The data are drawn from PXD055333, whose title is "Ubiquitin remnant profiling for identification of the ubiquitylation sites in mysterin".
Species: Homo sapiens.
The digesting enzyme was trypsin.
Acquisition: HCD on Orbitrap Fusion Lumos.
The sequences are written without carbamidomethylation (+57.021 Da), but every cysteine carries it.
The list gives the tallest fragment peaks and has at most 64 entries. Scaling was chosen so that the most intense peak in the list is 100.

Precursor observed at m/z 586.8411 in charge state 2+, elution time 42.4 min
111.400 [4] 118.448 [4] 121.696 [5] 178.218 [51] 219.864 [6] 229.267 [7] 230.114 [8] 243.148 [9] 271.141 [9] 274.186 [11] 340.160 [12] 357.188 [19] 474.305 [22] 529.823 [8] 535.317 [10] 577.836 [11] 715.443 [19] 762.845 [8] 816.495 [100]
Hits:
- NK(+114.04)TQISLVR, probability 99%
Modifications: a diglycine remnant of ubiquitin on K2 | Formula: C49H89N17O16 | Monoisotopic mass: 1171.6673 Da | Intensity explained: 65% | From protein: DNA-directed RNA polymerase II subunit RPB2 (POLR2B, P30876) | Taxon: Homo sapiens | Measured neutral mass: 1171.668 Da
Interpreted peaks:
230.114 TQ internal
274.186 y2
340.160 b2-NH3
357.188 b2
474.305 y4
529.823 y8^2
577.836 precursor-H2O^2
715.443 y6
816.495 y7